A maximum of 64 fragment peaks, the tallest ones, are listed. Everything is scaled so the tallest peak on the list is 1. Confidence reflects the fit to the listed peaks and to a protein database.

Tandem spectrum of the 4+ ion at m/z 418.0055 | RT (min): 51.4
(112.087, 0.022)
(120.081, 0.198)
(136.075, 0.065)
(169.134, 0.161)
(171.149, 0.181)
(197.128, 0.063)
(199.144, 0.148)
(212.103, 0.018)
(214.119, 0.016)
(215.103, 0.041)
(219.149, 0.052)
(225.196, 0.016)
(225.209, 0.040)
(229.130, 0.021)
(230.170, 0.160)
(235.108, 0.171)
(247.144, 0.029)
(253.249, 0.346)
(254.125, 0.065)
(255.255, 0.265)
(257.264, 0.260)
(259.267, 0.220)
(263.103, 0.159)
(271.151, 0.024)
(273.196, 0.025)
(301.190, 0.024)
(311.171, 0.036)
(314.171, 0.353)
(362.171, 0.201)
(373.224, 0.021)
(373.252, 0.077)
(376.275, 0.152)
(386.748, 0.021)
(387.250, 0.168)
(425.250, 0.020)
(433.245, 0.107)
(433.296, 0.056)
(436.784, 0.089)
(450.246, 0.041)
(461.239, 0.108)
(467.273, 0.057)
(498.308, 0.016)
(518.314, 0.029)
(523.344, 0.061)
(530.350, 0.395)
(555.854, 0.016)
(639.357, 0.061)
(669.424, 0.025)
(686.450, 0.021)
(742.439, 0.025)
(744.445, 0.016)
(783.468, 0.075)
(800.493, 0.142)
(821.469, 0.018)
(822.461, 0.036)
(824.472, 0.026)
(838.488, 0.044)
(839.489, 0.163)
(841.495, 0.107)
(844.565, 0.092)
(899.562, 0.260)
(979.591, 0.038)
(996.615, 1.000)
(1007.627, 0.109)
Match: VVDFVIPVNRPGK(tmt) (almost certain)
Elemental formula: C75[13C]4H130N19[15N]O19; Precursor error: +0.2 ppm; Bond coverage: 10 of 12; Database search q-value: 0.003; Order taken from the database: V5-I6
Fragment assignments: 112.087 is imm(R-NH3); 120.081 is imm(F); 169.134 is internal PV-CO; 171.149 is a2; 197.128 is internal PV; 199.144 is b2; 214.119 is internal VN; 215.103 is internal VD; 219.149 is internal FV-CO; 230.170 is tag ion; 235.108 is internal DF-CO; 247.144 is internal FV; 263.103 is internal DF; 271.151 is internal NR; 311.171 is internal PVN; 314.171 is b3; 362.171 is internal VDF; 376.275 is y1; 433.245 is a4; 433.296 is y2; 461.239 is b4; 467.273 is internal PVNR; 530.350 is y3; 669.424 is y4-NH3; 686.450 is y4; 783.468 is y5-NH3; 800.493 is y5; 899.562 is y6; 979.591 is y7-NH3; 996.615 is y7

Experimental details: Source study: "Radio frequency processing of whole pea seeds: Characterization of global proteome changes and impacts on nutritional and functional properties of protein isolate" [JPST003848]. Sampled organism(s): Lathyrus oleraceus subsp. oleraceus. Sample details: material: seed protein isolate. Protease: trypsin. Tandem mass spectra were obtained on Q Exactive.